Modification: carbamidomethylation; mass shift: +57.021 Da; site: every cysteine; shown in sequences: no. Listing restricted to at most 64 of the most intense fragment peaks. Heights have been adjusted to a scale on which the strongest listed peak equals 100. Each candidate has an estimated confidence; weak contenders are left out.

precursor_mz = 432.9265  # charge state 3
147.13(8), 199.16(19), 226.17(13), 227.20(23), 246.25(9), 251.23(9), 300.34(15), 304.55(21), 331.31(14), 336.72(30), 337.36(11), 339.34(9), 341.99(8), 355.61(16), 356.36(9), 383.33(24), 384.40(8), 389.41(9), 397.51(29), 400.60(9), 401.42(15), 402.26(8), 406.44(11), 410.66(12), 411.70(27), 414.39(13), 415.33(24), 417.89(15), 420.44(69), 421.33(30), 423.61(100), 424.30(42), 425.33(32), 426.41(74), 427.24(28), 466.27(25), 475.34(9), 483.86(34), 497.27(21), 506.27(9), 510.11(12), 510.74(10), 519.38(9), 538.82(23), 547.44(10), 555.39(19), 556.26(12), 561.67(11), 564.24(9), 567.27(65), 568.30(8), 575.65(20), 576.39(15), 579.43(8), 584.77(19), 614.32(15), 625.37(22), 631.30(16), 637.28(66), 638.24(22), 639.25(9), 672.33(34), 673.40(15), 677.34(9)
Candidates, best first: {"RLLNKPEDALK": "99%"}
PTMs: none; Calculated monoisotopic mass: 1295.7561 Da; Mass error: +1.2 ppm; Share of listed intensity explained: 22%; Backbone bonds with an ion: 7 of 10
Explained peaks:
y1	147.13
y3	331.31
y6²⁺	336.72
b3	383.33
b3 13C	384.40
b7²⁺	426.41
b8²⁺	483.86
b4	497.27
b9²⁺	519.38
b5	625.37
y6	672.33
y6 13C	673.40

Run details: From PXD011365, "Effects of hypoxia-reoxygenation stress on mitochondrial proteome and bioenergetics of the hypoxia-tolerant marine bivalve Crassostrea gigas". Sample from Magallana gigas. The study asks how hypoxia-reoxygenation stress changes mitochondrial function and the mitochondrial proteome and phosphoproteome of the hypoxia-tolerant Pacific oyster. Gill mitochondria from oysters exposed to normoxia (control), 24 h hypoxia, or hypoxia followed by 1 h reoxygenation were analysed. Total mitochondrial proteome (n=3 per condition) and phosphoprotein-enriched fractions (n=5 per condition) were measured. The sample: material: gill mitochondria; extract: phosphoprotein-enriched mitochondrial proteins. Protease for the digest: trypsin. MS2 resolution: low (0.5 m/z tolerance).